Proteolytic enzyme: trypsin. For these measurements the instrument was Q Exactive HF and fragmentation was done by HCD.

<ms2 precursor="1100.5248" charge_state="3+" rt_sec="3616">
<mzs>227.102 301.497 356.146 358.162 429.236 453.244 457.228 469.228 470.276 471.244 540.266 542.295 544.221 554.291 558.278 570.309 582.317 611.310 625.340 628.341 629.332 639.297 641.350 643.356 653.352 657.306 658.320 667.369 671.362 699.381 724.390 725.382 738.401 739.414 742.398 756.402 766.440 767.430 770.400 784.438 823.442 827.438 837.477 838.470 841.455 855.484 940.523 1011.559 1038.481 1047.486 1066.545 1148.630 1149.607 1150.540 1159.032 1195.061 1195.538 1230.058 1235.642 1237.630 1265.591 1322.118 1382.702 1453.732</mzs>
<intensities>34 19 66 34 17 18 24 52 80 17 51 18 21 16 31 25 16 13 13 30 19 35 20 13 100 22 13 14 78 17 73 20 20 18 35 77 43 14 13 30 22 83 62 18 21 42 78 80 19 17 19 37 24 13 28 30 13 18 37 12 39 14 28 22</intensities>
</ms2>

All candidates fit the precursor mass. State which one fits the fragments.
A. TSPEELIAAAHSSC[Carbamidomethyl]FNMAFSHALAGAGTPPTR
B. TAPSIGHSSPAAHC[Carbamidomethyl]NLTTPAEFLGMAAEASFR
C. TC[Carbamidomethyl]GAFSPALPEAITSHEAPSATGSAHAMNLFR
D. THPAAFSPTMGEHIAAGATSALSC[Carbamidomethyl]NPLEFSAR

A, peptide TSPEELIAAAHSSC[Carbamidomethyl]FNMAFSHALAGAGTPPTR. Matched b and y ions by option: 18 for A, 0 for B, 0 for C and 0 for D.

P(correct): 0.99
Assignments:
int PE 227.102
int PEE 356.146
y4-NH3 453.244
int PEEL 469.228
y4 470.276
b5 544.221
y5-NH3 554.291
int PEELI 582.317
y6-NH3 611.310
y6 628.341
b6-H2O 639.297
int PEELIA 653.352
b6 657.306
y7 699.381
y8-H2O 738.401
a7 742.398
y8 756.402
b7 770.400
y9 827.438
y10 940.523
y11 1011.559
y20-NH3²⁺ 1038.481
y12 1148.630
y22-NH3²⁺ 1150.540
y22²⁺ 1159.032
y24²⁺ 1230.058
y13 1235.642
y25²⁺ 1265.591
y26²⁺ 1322.118
y14 1382.702
y15 1453.732